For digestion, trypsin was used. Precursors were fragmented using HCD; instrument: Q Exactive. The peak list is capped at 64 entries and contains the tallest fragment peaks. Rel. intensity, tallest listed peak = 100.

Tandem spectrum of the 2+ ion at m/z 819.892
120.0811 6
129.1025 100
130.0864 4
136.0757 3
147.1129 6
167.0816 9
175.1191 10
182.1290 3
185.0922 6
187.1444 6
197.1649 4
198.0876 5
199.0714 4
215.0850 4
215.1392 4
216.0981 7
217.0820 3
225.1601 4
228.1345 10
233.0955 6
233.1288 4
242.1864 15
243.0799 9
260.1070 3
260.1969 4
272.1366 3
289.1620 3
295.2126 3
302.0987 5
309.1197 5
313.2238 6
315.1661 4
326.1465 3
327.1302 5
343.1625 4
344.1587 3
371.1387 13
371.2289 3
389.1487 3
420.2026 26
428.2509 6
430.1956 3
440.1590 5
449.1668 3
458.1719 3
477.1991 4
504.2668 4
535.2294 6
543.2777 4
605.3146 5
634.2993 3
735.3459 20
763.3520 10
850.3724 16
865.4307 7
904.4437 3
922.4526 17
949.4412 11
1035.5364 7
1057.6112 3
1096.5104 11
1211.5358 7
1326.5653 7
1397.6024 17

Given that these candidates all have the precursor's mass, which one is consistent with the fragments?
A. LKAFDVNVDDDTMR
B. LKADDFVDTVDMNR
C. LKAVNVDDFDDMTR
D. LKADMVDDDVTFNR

Select B (LKADDFVDTVDMNR).

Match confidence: very strong
Ions assigned: 420.2026 (y_3); 735.3459 (y_6); 1397.6024 (y_12); 850.3724 (y_7); 242.1864 (b_2); 1096.5104 (y_9); 949.4412 (y_8); 175.1191 (y_1); 763.3520 (y_13 2+); 1326.5653 (y_11); 1211.5358 (y_10); 313.2238 (b_3); 120.0811 (Imm-F); 428.2509 (b_4); 535.2294 (y_4); 302.0987 (ADD internal); 315.1661 (KAD internal); 543.2777 (b_5); 225.1601 (b_2-NH3); 477.1991 (DDFV internal); 295.2126 (b_3-H2O); 289.1620 (y_2); 904.4437 (b_8); 272.1366 (y_2-NH3); 449.1668 (ADDF internal); 634.2993 (y_5); 430.1956 (KADD internal)